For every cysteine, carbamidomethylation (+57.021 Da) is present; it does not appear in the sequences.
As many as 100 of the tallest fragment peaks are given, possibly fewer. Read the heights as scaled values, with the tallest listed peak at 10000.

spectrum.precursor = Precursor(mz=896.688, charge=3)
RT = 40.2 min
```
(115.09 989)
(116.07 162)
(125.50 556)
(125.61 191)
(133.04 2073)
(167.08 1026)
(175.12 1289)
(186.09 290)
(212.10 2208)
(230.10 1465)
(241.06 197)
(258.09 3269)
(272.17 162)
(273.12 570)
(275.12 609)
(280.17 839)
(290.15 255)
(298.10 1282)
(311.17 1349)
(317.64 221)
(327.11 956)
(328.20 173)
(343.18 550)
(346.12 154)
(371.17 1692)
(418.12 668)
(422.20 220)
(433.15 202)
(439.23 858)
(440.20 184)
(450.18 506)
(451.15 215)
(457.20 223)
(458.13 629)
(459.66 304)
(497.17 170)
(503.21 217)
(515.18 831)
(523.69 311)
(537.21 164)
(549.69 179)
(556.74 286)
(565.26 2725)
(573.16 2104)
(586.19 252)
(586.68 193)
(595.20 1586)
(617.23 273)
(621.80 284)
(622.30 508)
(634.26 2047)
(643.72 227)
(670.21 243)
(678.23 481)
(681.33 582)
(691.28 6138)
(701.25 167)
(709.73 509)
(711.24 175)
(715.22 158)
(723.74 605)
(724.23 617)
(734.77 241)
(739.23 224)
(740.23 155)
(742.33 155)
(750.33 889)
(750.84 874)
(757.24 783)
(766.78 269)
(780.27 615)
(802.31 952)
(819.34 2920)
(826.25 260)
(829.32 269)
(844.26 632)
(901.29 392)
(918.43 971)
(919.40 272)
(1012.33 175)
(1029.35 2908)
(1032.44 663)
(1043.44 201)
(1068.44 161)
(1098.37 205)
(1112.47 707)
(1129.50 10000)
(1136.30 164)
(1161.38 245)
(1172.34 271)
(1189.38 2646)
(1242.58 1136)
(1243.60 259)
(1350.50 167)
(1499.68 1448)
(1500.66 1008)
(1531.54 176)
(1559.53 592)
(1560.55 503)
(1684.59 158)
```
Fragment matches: 175.12 -> y1 +R | 290.15 -> y2 +D | 450.18 -> y3 +C | 537.21 -> y4 +S | 634.26 -> y5 +P | 317.64 -> y5²⁺ | 691.28 -> y6 +G | 819.34 -> y7 +Q | 1032.44 -> y9 +NV | 1129.50 -> y10 +P | 565.26 -> y10²⁺ | 1242.58 -> y11 +L | 621.80 -> y11²⁺ | 1499.68 -> y13 +PC | 750.33 -> y13²⁺ | 298.10 -> b2 +CH | 458.13 -> b3 +C | 573.16 -> b4 +D | 670.21 -> b5 +P | 757.24 -> b6 +S | 844.26 -> b7 +S | 901.29 -> b8 +G | 451.15 -> b8²⁺ | 1029.35 -> b9 +Q | 515.18 -> b9²⁺ | 1189.38 -> b10 +C | 595.20 -> b10²⁺ | 643.72 -> b11²⁺ +P | 723.74 -> b12²⁺ +C | 1559.53 -> b13 +L | 780.27 -> b13²⁺ | 273.12 -> y2-NH3 | 433.15 -> y3-NH3 | 617.23 -> y5-NH3 | 802.31 -> y7-NH3 | 1112.47 -> y10-NH3 | 556.74 -> y10-NH3²⁺ | 739.23 -> b6-H2O | 826.25 -> b7-H2O | 1012.33 -> b9-NH3 | 1172.34 -> b10-NH3 | 586.19 -> b10-H2O²⁺ | 586.68 -> b10-NH3²⁺ | 715.22 -> b12-NH3²⁺ | 133.04 -> a1 | 186.09 -> int(GQ) | 212.10 -> int(PN) | 230.10 -> int(CP-CO) | 258.09 -> int(CP) | 311.17 -> int(PNV) | 346.12 -> int(GQC) | 371.17 -> int(PCL) | 418.12 -> int(CPC) | 439.23 -> int(PNVQ) | 457.20 -> int(PSSGQ) | 681.33 -> int(PCLPNV) | 724.23 -> b12²⁺ 13C
Candidate peptides:
#1 CHCDPSSGQCPCLPNVQGPSCDR (confidence 0.99)
Modified residues: only the fixed ones
Matched intensity: 80%
Bond coverage: 20 of 22
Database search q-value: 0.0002
Protein: Laminin subunit beta 2 (LAMB2, A0ABI8ASV9)
Taxon: Felis catus
Residues whose order the peaks leave open: C1-H2, N15-V16

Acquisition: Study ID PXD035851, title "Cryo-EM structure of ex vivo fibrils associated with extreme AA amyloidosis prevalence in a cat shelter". The sample derives from Felis catus. Recorded for this sample: strain: domestic short hair; material: kidney; health: AA amyloidosis with renal failure; setting: animal shelter. Proteins were digested with trypsin. The measurements used Q Exactive as the mass spectrometer and HCD for fragmentation.